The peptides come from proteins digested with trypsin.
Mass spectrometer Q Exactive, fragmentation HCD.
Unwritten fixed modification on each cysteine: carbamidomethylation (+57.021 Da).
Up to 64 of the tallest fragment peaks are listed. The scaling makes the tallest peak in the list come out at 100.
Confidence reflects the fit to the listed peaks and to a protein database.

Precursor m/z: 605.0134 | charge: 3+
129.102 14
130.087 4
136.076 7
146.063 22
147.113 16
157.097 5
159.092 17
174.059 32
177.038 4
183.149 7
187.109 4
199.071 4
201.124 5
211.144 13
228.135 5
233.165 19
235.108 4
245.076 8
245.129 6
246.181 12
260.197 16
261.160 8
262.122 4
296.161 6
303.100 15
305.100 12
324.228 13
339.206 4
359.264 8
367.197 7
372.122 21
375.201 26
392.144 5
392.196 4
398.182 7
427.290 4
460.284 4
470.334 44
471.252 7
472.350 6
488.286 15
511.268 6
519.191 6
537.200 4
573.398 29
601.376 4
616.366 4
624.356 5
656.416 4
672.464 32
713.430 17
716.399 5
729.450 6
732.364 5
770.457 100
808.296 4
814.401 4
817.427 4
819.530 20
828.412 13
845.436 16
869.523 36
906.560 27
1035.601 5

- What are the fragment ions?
  y1-H2O 129.102 | y1-NH3 130.087 | y1 147.113 | int. VG 157.097 | imm W 159.092 | int. PI-CO 183.149 | int. PI 211.144 | int. NL 228.135 | a2 233.165 | int. DE 245.076 | y2 260.197 | b2 261.160 | int. PIL 324.228 | b3 375.201 | int. GGWP 398.182 | y4 470.334 | b4 488.286 | b5 601.376 | y5 656.416 | y6 713.430 | b6 716.399 | y7 770.457 | b7-NH3 828.412 | b7 845.436 | y8 869.523

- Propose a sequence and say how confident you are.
  IFNLLDEVVGGWPILK
ID confidence: confident
Close rivals: -